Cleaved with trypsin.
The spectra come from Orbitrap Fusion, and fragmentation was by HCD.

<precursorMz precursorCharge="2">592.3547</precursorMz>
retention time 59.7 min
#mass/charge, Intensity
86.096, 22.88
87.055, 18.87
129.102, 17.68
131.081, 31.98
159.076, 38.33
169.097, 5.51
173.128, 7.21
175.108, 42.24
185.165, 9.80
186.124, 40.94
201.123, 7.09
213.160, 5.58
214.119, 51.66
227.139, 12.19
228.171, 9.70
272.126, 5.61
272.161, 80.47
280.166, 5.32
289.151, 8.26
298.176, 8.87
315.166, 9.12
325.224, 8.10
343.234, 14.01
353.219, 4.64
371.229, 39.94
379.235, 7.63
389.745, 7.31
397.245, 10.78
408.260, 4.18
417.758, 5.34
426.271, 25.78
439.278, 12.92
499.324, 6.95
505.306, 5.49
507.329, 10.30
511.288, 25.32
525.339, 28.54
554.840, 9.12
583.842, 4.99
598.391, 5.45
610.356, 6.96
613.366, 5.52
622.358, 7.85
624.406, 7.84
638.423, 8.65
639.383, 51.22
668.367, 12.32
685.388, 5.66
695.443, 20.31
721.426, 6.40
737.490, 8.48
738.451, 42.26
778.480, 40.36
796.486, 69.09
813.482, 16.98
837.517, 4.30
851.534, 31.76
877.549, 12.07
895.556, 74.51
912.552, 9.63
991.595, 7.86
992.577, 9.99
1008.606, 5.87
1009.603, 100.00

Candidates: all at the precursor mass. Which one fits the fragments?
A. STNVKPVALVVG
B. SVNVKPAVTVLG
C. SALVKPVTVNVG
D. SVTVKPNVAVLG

It's C: SALVKPVTVNVG. Matches among the b and y ions: 4 for A, 1 for B, 15 for C and 1 for D.

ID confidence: 99%
Explained peaks:
ion	m/z
imm. L/I	86.10
imm. N	87.06
a2	131.08
b2	159.08
int. VT-CO	173.13
y2	175.11
int. LV-CO	185.17
int. VN-CO	186.12
int. VT	201.12
int. LV	213.16
int. VN	214.12
int. VK	228.17
y3-NH3	272.13
b3	272.16
int. PVT-H2O	280.17
y3	289.15
int. PVT	298.18
int. TVN	315.17
int. VKP	325.22
a4	343.23
b4-H2O	353.22
b4	371.23
b8-H2O 2+	389.75
int. PVTV	397.25
int. KPVT	426.27
b9-H2O 2+	439.28
b5	499.32
b10 2+	505.31
int. PVTVN	511.29
b11 2+	554.84
prec-NH3 2+	583.84
int. PVTVNV	610.36
y7-NH3	668.37
y7	685.39
b7	695.44
b8-H2O	778.48
b8	796.49
y8	813.48
b9-H2O	877.55
b9	895.56
y9	912.55
b10-H2O	991.60
b10-NH3	992.58
y10-NH3	1008.61
b10	1009.60